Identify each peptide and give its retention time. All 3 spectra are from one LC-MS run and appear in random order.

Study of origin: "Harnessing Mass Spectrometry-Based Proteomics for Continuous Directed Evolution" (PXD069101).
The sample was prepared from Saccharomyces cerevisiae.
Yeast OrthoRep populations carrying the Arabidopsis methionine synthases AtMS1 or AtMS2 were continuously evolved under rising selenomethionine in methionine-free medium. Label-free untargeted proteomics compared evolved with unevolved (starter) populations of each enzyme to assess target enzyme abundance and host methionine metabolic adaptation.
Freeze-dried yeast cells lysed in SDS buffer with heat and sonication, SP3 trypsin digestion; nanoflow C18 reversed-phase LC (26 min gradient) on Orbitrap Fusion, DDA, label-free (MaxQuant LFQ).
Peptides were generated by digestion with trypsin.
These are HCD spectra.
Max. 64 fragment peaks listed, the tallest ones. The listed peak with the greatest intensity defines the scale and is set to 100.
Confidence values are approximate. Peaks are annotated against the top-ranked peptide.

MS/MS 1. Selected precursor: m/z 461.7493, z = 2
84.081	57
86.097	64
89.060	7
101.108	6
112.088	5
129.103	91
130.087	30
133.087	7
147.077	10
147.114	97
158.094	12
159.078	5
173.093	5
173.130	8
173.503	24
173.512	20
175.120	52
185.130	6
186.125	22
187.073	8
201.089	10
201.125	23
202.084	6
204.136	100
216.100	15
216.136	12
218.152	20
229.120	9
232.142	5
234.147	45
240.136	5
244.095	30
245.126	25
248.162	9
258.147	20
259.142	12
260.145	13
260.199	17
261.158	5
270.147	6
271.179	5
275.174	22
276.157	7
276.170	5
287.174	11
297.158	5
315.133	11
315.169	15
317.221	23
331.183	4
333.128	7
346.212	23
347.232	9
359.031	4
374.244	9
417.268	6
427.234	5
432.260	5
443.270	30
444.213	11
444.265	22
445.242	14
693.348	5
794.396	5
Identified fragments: 204.136 y2+, 147.114 y1+, 129.103 y1-H2O+, 84.081 K-NH3 immonium, 130.087 y1-NH3+, 186.125 y2-H2O+, 101.108 a1+, 794.396 y8+, 693.348 y7+
Putative peptide: KTSTSVDGK, probability 98%
RT: 5.9 min

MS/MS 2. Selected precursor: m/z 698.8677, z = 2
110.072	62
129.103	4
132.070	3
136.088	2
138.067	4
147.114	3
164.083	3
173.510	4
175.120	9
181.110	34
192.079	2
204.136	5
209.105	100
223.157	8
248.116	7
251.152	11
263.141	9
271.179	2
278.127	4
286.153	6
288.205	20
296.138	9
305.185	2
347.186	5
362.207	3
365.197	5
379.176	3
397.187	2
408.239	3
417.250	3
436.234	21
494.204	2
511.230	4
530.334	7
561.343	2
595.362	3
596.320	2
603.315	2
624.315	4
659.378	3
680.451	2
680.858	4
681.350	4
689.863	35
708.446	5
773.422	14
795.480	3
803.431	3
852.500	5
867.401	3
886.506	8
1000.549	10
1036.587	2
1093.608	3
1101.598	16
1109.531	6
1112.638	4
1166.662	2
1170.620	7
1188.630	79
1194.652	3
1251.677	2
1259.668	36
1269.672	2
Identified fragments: 209.105 b2+, 1188.630 y10+, 110.072 H immonium, 1259.668 y11+, 689.863 parent-H2O++, 181.110 a2+, 288.205 y2+, 1101.598 y9+, 773.422 y6+, 1000.549 y8+, 175.120 y1+, 296.138 b3+, 886.506 y7+, 1170.620 y10-H2O+, 530.334 y4+, 1109.531 b10+, 511.230 b5+, 624.315 b6+, 278.127 b3-H2O+, 417.250 y3+, 659.378 y5+, 867.401 b8+, 379.176 b4-H2O+, 494.204 b5-NH3+, 596.320 a6+, 397.187 b4+, 271.179 y2-NH3+
Putative peptide: HASTNINELEIR, probability 99%
RT: 12.7 min

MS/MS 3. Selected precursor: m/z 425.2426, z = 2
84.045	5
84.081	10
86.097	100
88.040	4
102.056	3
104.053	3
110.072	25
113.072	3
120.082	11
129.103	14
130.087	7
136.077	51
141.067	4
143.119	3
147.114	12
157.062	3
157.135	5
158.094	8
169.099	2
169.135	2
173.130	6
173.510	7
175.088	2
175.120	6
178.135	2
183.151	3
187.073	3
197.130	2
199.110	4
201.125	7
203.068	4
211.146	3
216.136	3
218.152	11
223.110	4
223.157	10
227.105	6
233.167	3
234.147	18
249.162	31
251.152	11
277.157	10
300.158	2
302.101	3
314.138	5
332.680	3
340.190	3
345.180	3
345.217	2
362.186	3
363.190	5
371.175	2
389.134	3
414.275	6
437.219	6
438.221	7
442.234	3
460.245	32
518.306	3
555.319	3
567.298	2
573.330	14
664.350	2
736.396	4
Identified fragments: 86.097 L/I immonium, 136.077 Y immonium, 460.245 y4+, 249.162 a2+, 234.147 y2+, 573.330 y5+, 129.103 y1-H2O+, 147.114 y1+, 84.081 K-NH3 immonium, 277.157 b2+, 130.087 y1-NH3+, 227.105 int PE, 84.045 E-H2O immonium, 314.138 int PES, 363.190 y3+, 736.396 y6+, 199.110 int PE-CO, 102.056 E immonium, 345.180 y3-H2O+, 442.234 y4-H2O+, 216.136 y2-H2O+, 183.151 int LP-CO, 340.190 int LPE, 211.146 int LP, 555.319 y5-H2O+
Putative peptide: LYLPESK, probability 99%
RT: 12.1 min